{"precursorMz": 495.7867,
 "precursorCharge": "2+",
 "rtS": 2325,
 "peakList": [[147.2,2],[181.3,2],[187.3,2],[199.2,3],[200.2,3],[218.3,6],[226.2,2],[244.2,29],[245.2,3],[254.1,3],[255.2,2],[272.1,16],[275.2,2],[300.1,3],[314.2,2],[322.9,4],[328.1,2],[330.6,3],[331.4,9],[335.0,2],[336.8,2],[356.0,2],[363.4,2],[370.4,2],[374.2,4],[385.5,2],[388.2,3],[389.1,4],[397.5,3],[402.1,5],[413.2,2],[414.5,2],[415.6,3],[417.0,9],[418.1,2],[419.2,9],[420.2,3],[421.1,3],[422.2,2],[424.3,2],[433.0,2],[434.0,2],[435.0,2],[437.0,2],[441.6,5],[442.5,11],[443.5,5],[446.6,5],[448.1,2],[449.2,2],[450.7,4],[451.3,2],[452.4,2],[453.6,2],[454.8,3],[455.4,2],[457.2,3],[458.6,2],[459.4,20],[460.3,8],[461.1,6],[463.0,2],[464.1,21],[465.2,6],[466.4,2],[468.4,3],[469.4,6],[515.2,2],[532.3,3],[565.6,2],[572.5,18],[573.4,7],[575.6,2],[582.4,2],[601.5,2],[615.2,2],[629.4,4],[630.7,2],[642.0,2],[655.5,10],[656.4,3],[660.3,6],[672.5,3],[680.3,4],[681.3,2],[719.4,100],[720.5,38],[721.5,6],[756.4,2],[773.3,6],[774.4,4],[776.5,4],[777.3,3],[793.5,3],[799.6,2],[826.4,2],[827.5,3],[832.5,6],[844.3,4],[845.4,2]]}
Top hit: [+57.0215]-TLM[+15.9949]LQIAK
Est. probability: 80%
Neutral mass: 989.559 Da
Fragment matches: 218.3: y2, 244.2: a2, 254.1: b2-H2O, 272.1: b2, 331.4: y3, 417.0: y7²⁺, 419.2: b3, 420.2: b3 M+1, 459.4: y4, 460.3: y4 M+1, 532.3: b4, 572.5: y5, 573.4: y5 M+1, 660.3: b5, 719.4: y6, 720.5: y6 M+1, 773.3: b6, 826.4: b7-H2O, 832.5: y7

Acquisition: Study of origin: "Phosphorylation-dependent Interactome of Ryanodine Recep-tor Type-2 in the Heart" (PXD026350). Organism: Mus musculus. Conditions of this sample: material: heart ventricle lysate; treatment: no antibody (beads only). The peptides come from proteins digested with trypsin. The spectra come from LTQ Orbitrap Discovery, and fragmentation was by CID. Fragment masses are of low resolution, good to about 0.5 m/z.